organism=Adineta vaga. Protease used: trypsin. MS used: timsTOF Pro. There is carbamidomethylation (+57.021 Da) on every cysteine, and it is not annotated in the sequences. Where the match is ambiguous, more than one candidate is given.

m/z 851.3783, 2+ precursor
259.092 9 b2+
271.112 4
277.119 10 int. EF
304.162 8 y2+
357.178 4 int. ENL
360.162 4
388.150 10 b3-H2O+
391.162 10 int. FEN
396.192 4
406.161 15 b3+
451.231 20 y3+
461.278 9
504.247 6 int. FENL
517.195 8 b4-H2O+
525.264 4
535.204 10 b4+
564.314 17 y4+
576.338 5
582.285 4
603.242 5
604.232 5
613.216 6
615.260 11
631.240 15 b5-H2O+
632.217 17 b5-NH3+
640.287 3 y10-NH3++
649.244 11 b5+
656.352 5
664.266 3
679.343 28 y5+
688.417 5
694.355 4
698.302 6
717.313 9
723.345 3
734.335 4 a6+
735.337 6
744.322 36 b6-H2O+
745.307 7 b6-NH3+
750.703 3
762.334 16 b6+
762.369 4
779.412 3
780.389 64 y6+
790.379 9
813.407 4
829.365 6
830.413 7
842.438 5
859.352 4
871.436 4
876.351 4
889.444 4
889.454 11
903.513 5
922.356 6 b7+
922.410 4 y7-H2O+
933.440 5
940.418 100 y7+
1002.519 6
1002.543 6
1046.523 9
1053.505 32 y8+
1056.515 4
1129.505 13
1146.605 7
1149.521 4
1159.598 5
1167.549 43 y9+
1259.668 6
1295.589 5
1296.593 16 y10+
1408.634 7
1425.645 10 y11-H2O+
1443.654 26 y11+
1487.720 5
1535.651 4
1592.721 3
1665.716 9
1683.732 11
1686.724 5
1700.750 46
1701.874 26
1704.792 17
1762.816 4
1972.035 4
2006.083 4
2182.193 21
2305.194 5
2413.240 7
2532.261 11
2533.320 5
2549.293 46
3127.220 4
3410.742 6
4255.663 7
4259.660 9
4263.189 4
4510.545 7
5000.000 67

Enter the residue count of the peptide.
13 residues.

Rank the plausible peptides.
EEFENLCTDLFER
Est. probability: 0.99
Probable second peptide in the scan: HPQVEQAVLCEIDQDVIDVSKK, 3+, precursor 850.77. Ions: 576.338 y5+, 790.379 b7+, 889.454 b8+, 903.513 y8+, 1002.543 b9+, 1146.605 y10+, 1762.816 b15+, 2413.240 y21+